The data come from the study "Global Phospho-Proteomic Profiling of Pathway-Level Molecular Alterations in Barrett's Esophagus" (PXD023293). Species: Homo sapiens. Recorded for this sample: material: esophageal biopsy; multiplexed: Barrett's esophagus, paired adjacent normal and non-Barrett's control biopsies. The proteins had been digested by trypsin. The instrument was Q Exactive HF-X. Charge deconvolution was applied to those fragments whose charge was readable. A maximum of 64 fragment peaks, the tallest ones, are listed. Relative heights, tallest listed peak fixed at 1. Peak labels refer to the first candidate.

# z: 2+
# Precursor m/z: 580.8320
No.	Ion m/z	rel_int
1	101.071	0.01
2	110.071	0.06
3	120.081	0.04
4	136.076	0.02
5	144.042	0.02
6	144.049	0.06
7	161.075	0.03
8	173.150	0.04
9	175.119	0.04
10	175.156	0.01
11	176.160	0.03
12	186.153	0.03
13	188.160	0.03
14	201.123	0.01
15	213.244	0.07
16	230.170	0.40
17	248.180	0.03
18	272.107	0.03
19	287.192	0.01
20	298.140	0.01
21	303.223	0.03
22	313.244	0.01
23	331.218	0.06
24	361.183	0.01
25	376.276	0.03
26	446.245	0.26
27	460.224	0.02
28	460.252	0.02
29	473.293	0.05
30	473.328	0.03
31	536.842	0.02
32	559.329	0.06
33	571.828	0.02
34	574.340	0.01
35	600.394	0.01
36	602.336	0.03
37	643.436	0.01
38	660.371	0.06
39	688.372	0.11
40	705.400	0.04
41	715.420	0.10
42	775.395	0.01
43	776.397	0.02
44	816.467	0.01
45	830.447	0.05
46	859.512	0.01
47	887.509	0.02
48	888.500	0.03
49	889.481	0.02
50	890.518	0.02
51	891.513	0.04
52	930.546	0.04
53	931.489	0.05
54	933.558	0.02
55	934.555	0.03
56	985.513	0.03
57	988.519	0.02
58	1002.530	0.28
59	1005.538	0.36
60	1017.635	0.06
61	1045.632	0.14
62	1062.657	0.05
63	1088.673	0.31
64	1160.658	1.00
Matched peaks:
* 175.119 = y1
* 331.218 = y2
* 446.245 = y3
* 559.329 = y4
* 660.371 = y5
* 287.192 = b1
* 602.336 = b4
* 715.420 = b5
* 830.447 = b6
* 473.293 = a3
* 574.340 = a4
* 571.828 = p-18^2
* 1160.658 = p
* 230.170 = intact tag
Top candidate: (tmt)-GDVTIDRR
Confidence: confident, 98%
Chemical formula: C45[13C]4H86N15[15N]O16 | Calculated mass: 1159.6512 Da | Precursor mass error: -1.5 ppm | Explained intensity: 47% | Cleavages seen: 6 of 7 | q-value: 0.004 | Species: Homo sapiens | Observed mass: 1159.649 Da | Stretches of unproven order: D2-V3